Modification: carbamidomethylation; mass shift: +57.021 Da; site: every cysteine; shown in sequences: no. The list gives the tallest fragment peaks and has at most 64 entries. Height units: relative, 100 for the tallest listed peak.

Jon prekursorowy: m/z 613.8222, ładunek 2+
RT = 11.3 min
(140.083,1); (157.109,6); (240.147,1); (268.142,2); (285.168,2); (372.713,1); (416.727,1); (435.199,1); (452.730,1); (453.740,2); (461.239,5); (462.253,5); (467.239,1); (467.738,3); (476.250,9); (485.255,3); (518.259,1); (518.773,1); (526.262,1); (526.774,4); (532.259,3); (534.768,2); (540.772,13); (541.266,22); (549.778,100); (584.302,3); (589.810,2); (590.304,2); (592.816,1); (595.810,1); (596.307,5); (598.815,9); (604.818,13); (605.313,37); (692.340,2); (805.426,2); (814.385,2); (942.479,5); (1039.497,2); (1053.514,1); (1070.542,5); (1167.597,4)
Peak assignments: 435.199: y3 +HE[+21.9819]K, 692.340: y6 +AVS, 805.426: y7 +L, 942.479: y8 +H, 1070.542: y9 +Q, 285.168: b2 +RQ, 540.772: b9^2+, 1053.514: y9-17, 526.774: y9-18^2+, 268.142: b2-17, 532.259: b9-17^2+, 604.818: prec-18^2+, 605.313: prec-17^2+
Putative peptide: RQHLAVSHEK, carrying a sodium ion in place of a proton (+21.982 Da) at an undetermined site (confidence 90%)
Protein match: Protein purity of essence (LOC113494523, A0A7E5VK81)

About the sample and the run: The material is from Trichoplusia ni. Sample conditions: strain: High Five cells; material: purified recombinant human UBR4/KCMF1/CALM1 complex with copurified insect proteins; extract: HisTrap affinity and size-exclusion purification. The protease used was trypsin. Tandem mass spectra were obtained on Orbitrap Exploris 480 by means of HCD fragmentation.